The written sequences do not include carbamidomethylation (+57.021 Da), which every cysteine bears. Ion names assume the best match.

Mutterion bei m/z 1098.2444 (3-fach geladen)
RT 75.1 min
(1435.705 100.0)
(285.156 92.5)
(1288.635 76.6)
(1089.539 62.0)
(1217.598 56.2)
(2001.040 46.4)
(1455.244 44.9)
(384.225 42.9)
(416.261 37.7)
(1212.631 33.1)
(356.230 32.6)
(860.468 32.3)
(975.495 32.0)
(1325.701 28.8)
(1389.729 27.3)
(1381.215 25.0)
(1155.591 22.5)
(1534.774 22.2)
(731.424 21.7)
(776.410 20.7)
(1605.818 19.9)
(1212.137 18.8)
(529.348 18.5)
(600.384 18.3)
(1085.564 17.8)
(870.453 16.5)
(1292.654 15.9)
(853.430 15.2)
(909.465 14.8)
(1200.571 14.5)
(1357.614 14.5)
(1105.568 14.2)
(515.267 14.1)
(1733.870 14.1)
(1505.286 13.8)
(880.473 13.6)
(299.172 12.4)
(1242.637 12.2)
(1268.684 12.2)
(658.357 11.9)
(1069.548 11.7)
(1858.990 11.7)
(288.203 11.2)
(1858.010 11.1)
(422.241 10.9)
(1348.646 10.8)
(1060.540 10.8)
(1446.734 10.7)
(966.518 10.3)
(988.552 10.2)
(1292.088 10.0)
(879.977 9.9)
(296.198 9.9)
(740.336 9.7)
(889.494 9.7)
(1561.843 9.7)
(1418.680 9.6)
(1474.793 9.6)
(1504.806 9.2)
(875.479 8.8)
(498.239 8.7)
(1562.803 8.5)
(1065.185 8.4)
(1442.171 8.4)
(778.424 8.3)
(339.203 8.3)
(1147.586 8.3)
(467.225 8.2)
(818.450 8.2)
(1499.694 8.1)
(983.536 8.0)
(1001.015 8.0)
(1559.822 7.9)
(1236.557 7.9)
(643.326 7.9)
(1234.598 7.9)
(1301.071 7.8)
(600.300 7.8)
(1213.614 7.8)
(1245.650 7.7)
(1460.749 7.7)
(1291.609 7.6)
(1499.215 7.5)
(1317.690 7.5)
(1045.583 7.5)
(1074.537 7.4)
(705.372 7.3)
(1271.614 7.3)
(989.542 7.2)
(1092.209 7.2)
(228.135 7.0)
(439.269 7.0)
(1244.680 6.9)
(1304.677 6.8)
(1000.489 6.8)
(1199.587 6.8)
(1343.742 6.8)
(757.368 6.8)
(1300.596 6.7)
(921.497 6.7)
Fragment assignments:
288.203 → y_2
416.261 → y_4
529.348 → y_5
600.384 → y_6
731.424 → y_7
860.468 → y_8
975.495 → y_9
1089.539 → y_10
1217.598 → y_11
1288.635 → y_12
1435.705 → y_13
1534.774 → y_14
1605.818 → y_15
1733.870 → y_16
2001.040 → y_19
1001.015 → y_19++
1069.548 → y_20++
1212.137 → y_23++
1268.684 → y_24++
1325.701 → y_25++
1455.244 → y_27++
285.156 → b_3
384.225 → b_4
515.267 → b_5
643.326 → b_6
757.368 → b_7
870.453 → b_8
983.536 → b_9
1389.729 → b_13
1559.822 → b_15
879.977 → b_17++
1858.010 → b_18
1199.587 → y_11-H2O
1200.571 → y_11-NH3
600.300 → y_11-H2O++
1271.614 → y_12-NH3
1418.680 → y_13-NH3
1060.540 → y_20-H2O++
1381.215 → y_26-NH3++
1446.734 → y_27-NH3++
498.239 → b_5-NH3
740.336 → b_7-NH3
853.430 → b_8-NH3
966.518 → b_9-NH3
356.230 → a_4
228.135 → int(LN)
299.172 → int(AVQ)
880.473 → b_17++ M+1
1212.631 → y_23++ M+1
1858.990 → b_18 M+1
Likeliest peptide: GLNVMQNLLTAHPAVQAVFAQNDEMALGALR
Certainty: 90%
Molecular formula: C143H234N42O43S2
Theoretical neutral mass: 3291.6856 Da
Precursor error: +7.8 ppm
Intensity explained: 71%
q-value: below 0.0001
Species: Photorhabdus laumondii

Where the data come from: The biological material was derived from Photorhabdus laumondii. The digesting enzyme was trypsin. The instrument used was Q Exactive.